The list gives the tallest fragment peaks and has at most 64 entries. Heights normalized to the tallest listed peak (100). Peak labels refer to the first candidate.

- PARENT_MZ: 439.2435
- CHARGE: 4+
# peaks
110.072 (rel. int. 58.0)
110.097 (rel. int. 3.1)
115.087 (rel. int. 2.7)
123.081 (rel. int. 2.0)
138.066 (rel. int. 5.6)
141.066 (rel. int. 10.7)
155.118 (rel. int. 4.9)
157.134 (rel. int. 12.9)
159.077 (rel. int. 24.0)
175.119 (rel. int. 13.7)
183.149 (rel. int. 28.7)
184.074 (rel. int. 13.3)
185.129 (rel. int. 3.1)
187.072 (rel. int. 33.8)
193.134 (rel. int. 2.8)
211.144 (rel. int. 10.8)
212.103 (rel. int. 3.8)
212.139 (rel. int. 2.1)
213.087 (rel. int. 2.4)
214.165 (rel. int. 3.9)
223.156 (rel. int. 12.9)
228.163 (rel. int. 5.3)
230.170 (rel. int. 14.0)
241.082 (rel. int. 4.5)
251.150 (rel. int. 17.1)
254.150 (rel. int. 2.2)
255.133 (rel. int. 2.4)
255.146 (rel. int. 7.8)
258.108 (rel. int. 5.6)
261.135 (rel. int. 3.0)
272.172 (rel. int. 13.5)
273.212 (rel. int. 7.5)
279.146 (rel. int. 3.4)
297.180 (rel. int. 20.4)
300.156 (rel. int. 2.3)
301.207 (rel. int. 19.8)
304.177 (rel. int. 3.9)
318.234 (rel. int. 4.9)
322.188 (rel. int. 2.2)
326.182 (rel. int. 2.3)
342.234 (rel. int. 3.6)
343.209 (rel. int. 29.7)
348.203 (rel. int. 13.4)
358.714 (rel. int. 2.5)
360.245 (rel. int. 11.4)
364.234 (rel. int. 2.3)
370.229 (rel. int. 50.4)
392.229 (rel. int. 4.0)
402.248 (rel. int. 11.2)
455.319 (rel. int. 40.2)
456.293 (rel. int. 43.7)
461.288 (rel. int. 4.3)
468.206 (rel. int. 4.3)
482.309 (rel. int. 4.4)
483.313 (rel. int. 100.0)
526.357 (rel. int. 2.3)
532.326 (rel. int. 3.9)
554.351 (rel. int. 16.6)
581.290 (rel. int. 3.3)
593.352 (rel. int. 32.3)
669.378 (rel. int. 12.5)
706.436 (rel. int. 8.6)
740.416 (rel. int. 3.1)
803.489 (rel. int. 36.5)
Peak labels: Imm-H at 110.07, internal LA-CO at 157.13, internal AD-CO at 159.08, y1 at 175.12, internal LP-CO at 183.15, internal LA at 185.13, internal AD at 187.07, internal LP at 211.14, internal LH-CO at 223.16, intact tag at 230.17, internal LH at 251.15, y2-NH3 at 255.15, internal ADA at 258.11, y2 at 272.17, a1 at 273.21, y5++ at 297.18, internal LAD at 300.16, b1 at 301.21, internal HIA at 322.19, y3-NH3 at 326.18, y3 at 343.21, internal PLH at 348.20, internal LHI at 364.23, b2-H3PO4 at 370.23, y7++ at 402.25, y4 at 456.29, internal LPLH at 461.29, b2 at 468.21, b3-H3PO4 at 483.31, internal PLHIA at 532.33, b4-H3PO4 at 554.35, b3 at 581.29, y5 at 593.35, b5-H3PO4 at 669.38, y6 at 706.44, b6-H3PO4 at 740.42, y7 at 803.49
Putative peptide: [TMT6plex]-AS[Phospho]LADALPLHIAPR
How sure: almost certain
Also possible: none
Calculated monoisotopic mass: 1752.9491 Da
Error: -2.4 ppm
Protein's organism: Homo sapiens

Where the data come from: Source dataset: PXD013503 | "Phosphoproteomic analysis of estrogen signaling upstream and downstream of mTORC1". Origin (species): Homo sapiens. The sample: strain: MCF-7; material: cells; mixed conditions: estrogen; estrogen plus rapamycin. Source instrument: Q Exactive.